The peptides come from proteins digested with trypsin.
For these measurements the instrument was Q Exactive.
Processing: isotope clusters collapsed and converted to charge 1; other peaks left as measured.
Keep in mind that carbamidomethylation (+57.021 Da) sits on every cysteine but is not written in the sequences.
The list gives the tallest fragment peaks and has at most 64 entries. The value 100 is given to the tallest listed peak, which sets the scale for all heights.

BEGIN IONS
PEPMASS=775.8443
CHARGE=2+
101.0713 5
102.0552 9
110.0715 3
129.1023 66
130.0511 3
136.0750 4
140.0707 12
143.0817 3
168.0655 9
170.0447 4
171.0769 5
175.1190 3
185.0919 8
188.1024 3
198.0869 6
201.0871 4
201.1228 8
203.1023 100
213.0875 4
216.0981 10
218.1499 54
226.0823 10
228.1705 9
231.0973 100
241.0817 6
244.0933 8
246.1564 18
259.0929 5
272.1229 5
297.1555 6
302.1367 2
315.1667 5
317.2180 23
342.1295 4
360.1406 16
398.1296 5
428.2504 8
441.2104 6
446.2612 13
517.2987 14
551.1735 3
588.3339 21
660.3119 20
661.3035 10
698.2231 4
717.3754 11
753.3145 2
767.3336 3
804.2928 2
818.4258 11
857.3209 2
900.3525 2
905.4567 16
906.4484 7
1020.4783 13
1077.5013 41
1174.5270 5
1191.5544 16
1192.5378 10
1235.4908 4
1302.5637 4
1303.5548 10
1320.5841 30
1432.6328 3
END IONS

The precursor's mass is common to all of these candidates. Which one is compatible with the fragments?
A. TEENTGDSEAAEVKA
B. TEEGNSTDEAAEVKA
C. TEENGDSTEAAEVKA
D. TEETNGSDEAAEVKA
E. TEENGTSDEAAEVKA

TEENGDSTEAAEVKA, labeled C.

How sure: high, 99%
Fragment assignments: imm. E (102.0552), AA internal (143.0817), EA internal (201.0871), y2-NH3 (201.1228), a2 (203.1023), b2-H2O (213.0875), EN-CO internal (216.0981), y2 (218.1499), EN-H2O internal (226.0823), VK internal (228.1705), b2 (231.0973), EE-H2O internal (241.0817), EN internal (244.0933), EE internal (259.0929), EAA internal (272.1229), TEA internal (302.1367), y3 (317.2180), b3-H2O (342.1295), b3 (360.1406), y4-H2O (428.2504), y4 (446.2612), y5 (517.2987), y6 (588.3339), y7 (717.3754), precursor-NH3++ (767.3336), y8 (818.4258), y9 (905.4567), y10 (1020.4783), y11 (1077.5013), y12-NH3 (1174.5270), y12 (1191.5544), y13-H2O (1302.5637), y13-NH3 (1303.5548), y13 (1320.5841)